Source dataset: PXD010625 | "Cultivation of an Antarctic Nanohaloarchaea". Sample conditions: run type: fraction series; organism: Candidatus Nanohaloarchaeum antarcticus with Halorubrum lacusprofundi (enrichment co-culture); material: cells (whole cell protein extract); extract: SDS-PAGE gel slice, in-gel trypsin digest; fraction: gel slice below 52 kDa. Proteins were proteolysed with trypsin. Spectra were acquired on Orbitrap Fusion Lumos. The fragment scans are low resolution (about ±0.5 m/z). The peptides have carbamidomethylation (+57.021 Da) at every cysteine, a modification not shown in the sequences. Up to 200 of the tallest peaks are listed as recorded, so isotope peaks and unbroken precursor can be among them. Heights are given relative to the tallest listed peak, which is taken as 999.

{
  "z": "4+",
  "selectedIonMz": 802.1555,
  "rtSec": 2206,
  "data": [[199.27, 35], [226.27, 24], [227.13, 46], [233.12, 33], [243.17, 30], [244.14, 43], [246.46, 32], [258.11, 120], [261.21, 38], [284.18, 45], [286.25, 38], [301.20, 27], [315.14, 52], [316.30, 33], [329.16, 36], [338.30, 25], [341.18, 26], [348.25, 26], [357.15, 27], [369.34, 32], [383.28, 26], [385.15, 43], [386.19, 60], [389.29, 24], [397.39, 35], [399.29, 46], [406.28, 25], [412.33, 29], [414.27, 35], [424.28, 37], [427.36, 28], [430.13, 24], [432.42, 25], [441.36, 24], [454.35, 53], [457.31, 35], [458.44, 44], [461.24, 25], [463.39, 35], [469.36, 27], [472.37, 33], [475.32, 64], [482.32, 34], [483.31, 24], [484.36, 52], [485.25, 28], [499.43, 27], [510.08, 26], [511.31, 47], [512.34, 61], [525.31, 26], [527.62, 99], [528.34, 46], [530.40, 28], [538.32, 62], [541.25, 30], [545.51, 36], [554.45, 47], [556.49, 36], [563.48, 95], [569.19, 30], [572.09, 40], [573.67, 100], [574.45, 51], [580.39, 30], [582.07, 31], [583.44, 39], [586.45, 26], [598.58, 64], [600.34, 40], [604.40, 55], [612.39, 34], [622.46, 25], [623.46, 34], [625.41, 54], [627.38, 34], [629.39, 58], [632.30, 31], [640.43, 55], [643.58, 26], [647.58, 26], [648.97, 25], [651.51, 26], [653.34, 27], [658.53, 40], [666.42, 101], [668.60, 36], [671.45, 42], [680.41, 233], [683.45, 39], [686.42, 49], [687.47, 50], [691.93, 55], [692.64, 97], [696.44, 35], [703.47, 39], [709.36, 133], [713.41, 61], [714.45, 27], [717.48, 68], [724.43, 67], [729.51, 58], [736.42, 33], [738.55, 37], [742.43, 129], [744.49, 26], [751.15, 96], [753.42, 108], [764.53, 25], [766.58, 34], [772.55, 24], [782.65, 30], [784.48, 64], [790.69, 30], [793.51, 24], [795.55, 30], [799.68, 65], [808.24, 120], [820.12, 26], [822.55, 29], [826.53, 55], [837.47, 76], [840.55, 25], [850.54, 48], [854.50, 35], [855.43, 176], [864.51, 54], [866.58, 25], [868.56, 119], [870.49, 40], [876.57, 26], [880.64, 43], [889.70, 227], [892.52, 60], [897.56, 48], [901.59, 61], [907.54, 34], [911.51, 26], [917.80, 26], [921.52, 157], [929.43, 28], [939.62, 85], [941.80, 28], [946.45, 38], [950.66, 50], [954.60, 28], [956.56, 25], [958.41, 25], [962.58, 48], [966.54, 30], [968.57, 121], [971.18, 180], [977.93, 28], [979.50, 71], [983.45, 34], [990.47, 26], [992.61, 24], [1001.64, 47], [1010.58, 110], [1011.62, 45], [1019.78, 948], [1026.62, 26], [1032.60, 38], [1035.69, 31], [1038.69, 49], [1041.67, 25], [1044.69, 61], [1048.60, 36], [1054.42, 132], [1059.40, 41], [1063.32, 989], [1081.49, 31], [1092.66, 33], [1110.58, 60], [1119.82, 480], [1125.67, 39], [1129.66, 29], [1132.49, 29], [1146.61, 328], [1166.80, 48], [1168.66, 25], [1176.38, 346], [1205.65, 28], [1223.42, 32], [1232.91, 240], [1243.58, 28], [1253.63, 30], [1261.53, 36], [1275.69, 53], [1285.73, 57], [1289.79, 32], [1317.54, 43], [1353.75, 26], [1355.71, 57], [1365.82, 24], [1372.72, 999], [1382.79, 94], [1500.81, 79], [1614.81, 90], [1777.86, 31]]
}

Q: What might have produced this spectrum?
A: AADAGADGLLLISPYYNKPEPQGFLEHYR 0.99

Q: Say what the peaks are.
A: y11 1372.72, y17++ 1063.32, y16++ 1019.78, y18++ 1119.82, y19++ 1176.38, y9 1146.61, y20++ 1232.91, y16+++ 680.41, y14++ 889.70, y15++ 971.18, b10 855.43, y7 921.52, y17+++ 709.36, b9 742.43, b11 968.57, b3 258.11, y13++ 808.24, y16-H2O++ 1010.58, y12++ 751.15, y13 1614.81, y12 1500.81, b10-H2O 837.47, y5 717.48, y3 475.32, b5 386.19, b8 629.39, y4 604.40, y6 864.51, y10 1275.69, b4 329.16, y14 1777.86, y2 338.30, b13 1168.66

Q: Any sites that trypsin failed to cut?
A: None present.

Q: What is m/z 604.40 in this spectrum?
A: It is y4 at m/z 604.40: the last 4 residues (EHYR), charge 1+.

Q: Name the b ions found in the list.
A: b3, b4, b5, b8, b9, b10, b11 and b13.

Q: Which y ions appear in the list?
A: y2, y3, y4, y5, y6, y7, y9, y10, y11, y12, y13, y14, y15, y16, y17, y18, y19 and y20.